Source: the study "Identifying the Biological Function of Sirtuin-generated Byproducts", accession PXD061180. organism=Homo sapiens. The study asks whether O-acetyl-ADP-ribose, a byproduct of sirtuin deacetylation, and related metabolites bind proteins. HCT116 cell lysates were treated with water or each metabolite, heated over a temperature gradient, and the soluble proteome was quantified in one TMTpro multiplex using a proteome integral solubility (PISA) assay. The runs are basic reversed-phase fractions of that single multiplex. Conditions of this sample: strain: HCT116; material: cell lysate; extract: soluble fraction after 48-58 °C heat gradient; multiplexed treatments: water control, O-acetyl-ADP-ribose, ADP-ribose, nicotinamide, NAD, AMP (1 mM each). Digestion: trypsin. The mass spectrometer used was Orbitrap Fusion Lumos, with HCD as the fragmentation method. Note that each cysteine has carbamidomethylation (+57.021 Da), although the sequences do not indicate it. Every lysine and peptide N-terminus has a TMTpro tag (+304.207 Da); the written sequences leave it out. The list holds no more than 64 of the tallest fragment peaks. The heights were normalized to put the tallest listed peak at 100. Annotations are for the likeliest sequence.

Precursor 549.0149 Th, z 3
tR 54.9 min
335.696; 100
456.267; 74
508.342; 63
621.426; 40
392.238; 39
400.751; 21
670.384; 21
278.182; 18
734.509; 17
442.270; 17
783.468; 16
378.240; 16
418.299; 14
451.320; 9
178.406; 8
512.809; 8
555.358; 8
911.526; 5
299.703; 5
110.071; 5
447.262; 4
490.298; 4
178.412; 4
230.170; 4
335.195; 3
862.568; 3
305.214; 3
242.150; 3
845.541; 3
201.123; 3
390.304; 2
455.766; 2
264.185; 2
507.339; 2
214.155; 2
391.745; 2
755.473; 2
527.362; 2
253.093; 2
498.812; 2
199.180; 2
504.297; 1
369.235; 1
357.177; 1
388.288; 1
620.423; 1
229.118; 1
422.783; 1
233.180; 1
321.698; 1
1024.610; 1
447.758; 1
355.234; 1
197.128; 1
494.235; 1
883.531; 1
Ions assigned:
immonium H	110.071
int DL-CO	201.123
int LQ-CO	214.155
int DL	229.118
int LQ	242.150
int HD	253.093
b2++	278.182
cleaved tag	305.214
b3++	335.696
int LQL	355.234
int DLQ	357.177
a1	390.304
b4++	392.238
b1	418.299
b5-H2O++	447.262
b5-NH3++	447.758
y1	451.320
b5++	456.267
int HDLQ	494.235
b6-NH3++	504.297
y2	508.342
b6++	512.809
a2	527.362
b2	555.358
y3	621.426
b3	670.384
y4	734.509
a4	755.473
b4	783.468
y5-NH3	845.541
y5	862.568
a5	883.531
b5	911.526
b6	1024.610
First choice: LHDLQLLGK
Confidence: firm
Modifications: only the fixed ones
Monoisotopic mass: 1644.0220 Da
Mass error: +0.5 ppm
Intensity explained: 82%
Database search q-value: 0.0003
Neutral mass: 1644.023 Da
Specificity: one end was not made by the enzyme
Residues the ladder does not order: none